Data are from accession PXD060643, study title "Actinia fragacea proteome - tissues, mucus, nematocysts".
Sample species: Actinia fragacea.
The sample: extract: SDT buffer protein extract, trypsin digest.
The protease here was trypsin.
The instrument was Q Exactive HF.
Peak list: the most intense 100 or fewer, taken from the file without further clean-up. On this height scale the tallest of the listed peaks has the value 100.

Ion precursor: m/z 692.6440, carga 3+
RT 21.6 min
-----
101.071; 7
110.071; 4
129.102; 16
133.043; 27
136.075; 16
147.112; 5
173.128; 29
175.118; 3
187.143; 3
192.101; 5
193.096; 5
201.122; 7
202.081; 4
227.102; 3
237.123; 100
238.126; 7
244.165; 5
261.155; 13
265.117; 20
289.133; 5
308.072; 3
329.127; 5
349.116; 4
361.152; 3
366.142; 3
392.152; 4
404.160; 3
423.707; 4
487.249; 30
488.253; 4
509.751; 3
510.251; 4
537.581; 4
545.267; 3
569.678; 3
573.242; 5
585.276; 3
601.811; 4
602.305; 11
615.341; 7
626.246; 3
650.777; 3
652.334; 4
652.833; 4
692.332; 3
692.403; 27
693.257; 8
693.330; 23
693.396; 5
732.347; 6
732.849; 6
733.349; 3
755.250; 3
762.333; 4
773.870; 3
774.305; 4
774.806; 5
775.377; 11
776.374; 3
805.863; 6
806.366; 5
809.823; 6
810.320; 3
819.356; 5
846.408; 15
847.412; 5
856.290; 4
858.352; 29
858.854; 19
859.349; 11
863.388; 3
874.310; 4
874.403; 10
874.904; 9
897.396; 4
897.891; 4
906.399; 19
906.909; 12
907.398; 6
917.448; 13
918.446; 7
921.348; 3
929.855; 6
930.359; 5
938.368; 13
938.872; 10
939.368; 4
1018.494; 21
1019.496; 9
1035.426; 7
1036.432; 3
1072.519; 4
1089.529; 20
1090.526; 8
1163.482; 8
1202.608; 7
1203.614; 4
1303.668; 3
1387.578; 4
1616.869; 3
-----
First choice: TYGNM[Oxidation]C[Carbamidomethyl]TLTTAAC[Carbamidomethyl]KPENK
Confidence in the match: very high, 99%
Calculated monoisotopic mass: 2074.9122 Da
Bond coverage: 9 of 17
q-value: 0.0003
Precursor neutral mass: 2074.910 Da
Order taken from the database: T1-Y2, G3-T9, P15-E16
Explained peaks: 129.10 y1-H2O | 133.04 imm C(cam) | 136.08 imm Y | 147.11 y1 | 227.10 int PE | 237.12 a2 | 238.13 a2 M+1 | 261.16 y2 | 265.12 b2 | 289.13 int C[Carbamidomethyl]K | 308.07 int M[Oxidation]C[Carbamidomethyl] | 404.16 int TAAC[Carbamidomethyl] | 423.71 y7(2+) | 487.25 y4 | 488.25 y4 M+1 | 509.75 y9(2+) | 510.25 y9(2+) M+1 | 615.34 y5 | 775.38 y6 | 776.37 y6 M+1 | 846.41 y7 | 847.41 y7 M+1 | 874.40 y16-CH4SO(2+) | 874.90 y16-CH4SO(2+) M+1 | 897.40 y16-H2O(2+) | 897.89 y16-H2O(2+) M+1 | 906.40 y16(2+) | 917.45 y8 | 918.45 y8 M+1 | 1018.49 y9 | 1019.50 y9 M+1